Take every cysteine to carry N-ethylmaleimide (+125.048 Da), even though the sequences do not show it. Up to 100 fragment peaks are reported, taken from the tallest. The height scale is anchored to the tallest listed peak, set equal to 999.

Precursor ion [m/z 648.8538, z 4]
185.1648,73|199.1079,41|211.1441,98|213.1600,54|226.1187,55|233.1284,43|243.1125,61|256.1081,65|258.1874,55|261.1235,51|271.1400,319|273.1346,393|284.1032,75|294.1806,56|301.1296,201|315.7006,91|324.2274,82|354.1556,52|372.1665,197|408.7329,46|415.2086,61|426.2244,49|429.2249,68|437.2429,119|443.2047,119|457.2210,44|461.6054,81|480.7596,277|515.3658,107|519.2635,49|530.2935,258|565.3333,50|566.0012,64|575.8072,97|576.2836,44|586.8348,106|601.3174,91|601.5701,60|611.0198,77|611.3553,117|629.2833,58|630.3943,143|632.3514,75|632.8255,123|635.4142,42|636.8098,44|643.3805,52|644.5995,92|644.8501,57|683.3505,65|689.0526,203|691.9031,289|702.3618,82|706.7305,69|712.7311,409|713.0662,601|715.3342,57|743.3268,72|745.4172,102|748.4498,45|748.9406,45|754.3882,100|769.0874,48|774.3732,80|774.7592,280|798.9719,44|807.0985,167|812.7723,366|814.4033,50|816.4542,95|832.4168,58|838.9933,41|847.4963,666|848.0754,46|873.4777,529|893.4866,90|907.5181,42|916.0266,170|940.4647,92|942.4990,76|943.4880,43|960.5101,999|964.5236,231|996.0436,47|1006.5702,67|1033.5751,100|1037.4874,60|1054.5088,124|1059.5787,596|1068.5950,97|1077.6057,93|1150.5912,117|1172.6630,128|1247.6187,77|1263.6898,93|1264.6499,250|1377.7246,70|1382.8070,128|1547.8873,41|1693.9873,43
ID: GVNWASFHPTLPLIVSGADDRLVK, probability 99%
Theoretical neutral mass: 2591.3860 Da; Explained intensity: 72%; Taxon: Drosophila melanogaster; Order not fixed by the main ion series: G1-V2, S6-F7, R21-K24
Fragment annotation:
- 515.3658: y4
- 258.1874: y4 2+
- 630.3943: y5
- 315.7006: y5 2+
- 745.4172: y6
- 816.4542: y7
- 408.7329: y7 2+
- 873.4777: y8
- 437.2429: y8 2+
- 960.5101: y9
- 480.7596: y9 2+
- 1059.5787: y10
- 530.2935: y10 2+
- 1172.6630: y11
- 586.8348: y11 2+
- 643.3805: y12 2+
- 1382.8070: y13
- 691.9031: y13 2+
- 461.6054: y13 3+
- 748.4498: y14 2+
- 798.9719: y15 2+
- 1693.9873: y16
- 847.4963: y16 2+
- 565.3333: y16 3+
- 916.0266: y17 2+
- 611.0198: y17 3+
- 689.0526: y19 3+
- 1068.5950: y20 2+
- 712.7311: y20 3+
- 774.7592: y21 3+
- 812.7723: y22 3+
- 271.1400: b3
- 457.2210: b4
- 942.4990: y9-H2O
- 943.4880: y9-NH3
- 907.5181: y17-NH3 2+
- 702.3618: b13-NH3 2+
- 429.2249: a4
- 644.5995: p-NH3 4+
- 185.1648: internal IV-CO
- 199.1079: internal PT
- 211.1441: internal LP
- 213.1600: internal IV
- 273.1346: internal NW-CO
- 301.1296: internal NW
- 324.2274: internal LPL
- 372.1665: internal NWA
- 443.2047: internal ASFH
- 635.4142: internal PTLPLI
- 611.3553: y17 3+ 13C
- 644.8501: p-NH3 4+ 13C
- 713.0662: y20 3+ 13C

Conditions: The sample was sourced from Drosophila melanogaster. Sample details: strain: S2R+; material: cells; genotype: control knockdown (lacZ dsRNA). Cleaved with trypsin. MS2 spectra: HCD, acquired on Q Exactive Plus.